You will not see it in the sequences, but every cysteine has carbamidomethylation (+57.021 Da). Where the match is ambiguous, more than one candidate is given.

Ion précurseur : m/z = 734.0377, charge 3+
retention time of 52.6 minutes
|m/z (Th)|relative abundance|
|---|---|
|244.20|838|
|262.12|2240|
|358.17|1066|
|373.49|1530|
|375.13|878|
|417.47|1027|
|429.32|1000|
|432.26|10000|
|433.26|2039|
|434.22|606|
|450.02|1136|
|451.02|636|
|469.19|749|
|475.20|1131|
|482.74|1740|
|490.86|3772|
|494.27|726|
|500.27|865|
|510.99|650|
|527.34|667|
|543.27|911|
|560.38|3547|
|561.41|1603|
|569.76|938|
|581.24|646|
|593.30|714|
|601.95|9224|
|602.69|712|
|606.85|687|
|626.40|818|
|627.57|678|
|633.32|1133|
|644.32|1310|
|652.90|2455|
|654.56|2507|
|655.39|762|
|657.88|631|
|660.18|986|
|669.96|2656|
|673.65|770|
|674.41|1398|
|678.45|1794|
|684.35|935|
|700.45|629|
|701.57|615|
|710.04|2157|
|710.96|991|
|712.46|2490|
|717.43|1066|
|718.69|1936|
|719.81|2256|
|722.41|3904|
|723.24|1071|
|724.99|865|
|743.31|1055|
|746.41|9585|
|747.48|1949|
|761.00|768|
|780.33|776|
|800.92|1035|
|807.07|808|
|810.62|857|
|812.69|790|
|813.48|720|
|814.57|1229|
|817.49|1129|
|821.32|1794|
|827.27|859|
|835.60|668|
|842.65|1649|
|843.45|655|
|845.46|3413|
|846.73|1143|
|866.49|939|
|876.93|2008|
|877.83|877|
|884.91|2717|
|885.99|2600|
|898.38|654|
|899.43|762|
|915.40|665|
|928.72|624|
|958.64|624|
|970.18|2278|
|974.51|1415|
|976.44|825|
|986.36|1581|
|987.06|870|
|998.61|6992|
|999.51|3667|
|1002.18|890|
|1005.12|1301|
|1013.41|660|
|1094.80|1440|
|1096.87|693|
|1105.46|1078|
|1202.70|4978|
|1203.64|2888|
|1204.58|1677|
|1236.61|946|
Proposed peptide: AGSGRPVNASTPMEVWQGLSR
Reliability: confident
Modified residues: none; Monoisotopic mass: 2199.0855 Da; Cleavages seen: 11 of 20; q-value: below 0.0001; Measured neutral mass: 2199.091 Da
Peaks accounted for: y2-H2O (244.20) | y2 (262.12) | y3 (375.13) | b5 (429.32) | y4 (432.26) | y4 M+1 (433.26) | b11-H2O 2+ (490.86) | y5-NH3 (543.27) | y5 (560.38) | y5 M+1 (561.41) | y10 2+ (601.95) | b14 2+ (678.45) | b8-NH3 or y13-H2O 2+ (722.41) | y6 (746.41) | y6 M+1 (747.48) | y7 (845.46) | b17 2+ (884.91) | b19 2+ (970.18) | y8 (974.51) | b11 (998.61) | b11 M+1 (999.51) | b20 2+ (1013.41) | y9 (1105.46) | y10 (1202.70) | y10 M+1 (1203.64)

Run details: organism=Cutibacterium granulosum DSM 20700. The protease used was trypsin. Spectra from Orbitrap Fusion Lumos, fragmentation method CID. Fragment m/z values are accurate only to about 0.5.